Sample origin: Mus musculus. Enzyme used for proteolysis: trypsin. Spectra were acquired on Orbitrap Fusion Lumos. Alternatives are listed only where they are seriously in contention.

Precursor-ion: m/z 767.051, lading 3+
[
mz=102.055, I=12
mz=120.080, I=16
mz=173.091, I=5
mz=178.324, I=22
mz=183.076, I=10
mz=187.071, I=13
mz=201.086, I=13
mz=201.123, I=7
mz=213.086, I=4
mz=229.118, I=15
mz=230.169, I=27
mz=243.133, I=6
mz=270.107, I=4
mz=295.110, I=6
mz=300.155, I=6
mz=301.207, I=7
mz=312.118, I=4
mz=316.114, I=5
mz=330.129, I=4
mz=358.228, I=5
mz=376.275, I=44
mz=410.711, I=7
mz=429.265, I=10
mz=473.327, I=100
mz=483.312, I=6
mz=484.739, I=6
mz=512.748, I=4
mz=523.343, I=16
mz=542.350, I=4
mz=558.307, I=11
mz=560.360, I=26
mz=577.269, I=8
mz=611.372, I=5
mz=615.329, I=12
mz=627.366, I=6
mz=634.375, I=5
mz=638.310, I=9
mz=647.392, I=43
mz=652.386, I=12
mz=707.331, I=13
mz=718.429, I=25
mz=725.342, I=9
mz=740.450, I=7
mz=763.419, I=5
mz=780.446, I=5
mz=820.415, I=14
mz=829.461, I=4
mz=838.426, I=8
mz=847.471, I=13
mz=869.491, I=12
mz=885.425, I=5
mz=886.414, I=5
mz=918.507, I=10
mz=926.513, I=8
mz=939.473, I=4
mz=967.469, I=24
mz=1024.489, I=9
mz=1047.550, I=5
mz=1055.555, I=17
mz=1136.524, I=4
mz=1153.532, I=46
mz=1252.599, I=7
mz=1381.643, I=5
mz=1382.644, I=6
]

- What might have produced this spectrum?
  [TMT6plex]-AS[Phospho]LGSLEGEVEAEASSPK[TMT6plex]
Est. probability: 99%

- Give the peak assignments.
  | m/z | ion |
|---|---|
| 376.275 | y(1) |
| 473.327 | y(2) |
| 560.360 | y(3) |
| 647.392 | y(4) |
| 718.429 | y(5) |
| 847.471 | y(6) |
| 918.507 | y(7) |
| 1047.550 | y(8) |
| 301.207 | b(1) |
| 638.310 | b(4) |
| 725.342 | b(5) |
| 838.426 | b(6) |
| 967.469 | b(7) |
| 1024.489 | b(8) |
| 1153.532 | b(9) |
| 1252.599 | b(10) |
| 1381.643 | b(11) |
| 542.350 | y(3)-H2O |
| 829.461 | y(6)-H2O |
| 483.312 | b(3)-H3PO4 |
| 627.366 | b(5)-H3PO4 |
| 707.331 | b(5)-H2O |
| 740.450 | b(6)-H3PO4 |
| 820.415 | b(6)-H2O |
| 869.491 | b(7)-H3PO4 |
| 926.513 | b(8)-H3PO4 |
| 1055.555 | b(9)-H3PO4 |
| 939.473 | a(7) |
| 173.091 | internal EA-CO |
| 183.076 | internal EA-H2O |
| 187.071 | internal EG |
| 201.086 | internal EA |
| 201.123 | internal SL |
| 229.118 | internal EV |
| 243.133 | internal LE |
| 300.155 | internal LEG |
| 312.118 | internal EAE-H2O |
| 316.114 | internal EGE |
| 330.129 | internal EAE |
| 102.055 | E immonium |
| 230.169 | cleaved tag |
| 1382.644 | b(11) M+1 |

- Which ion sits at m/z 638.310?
  For m/z 638.310, the assignment is b(4): the first 4 residues (ASLG), charge 1+.

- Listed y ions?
  y1, y2, y3, y4, y5, y6, y7 and y8.

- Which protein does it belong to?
  AHNAK nucleoprotein (Ahnak, E9Q616), residues 5521 to 5538.

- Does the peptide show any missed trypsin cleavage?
  It has none.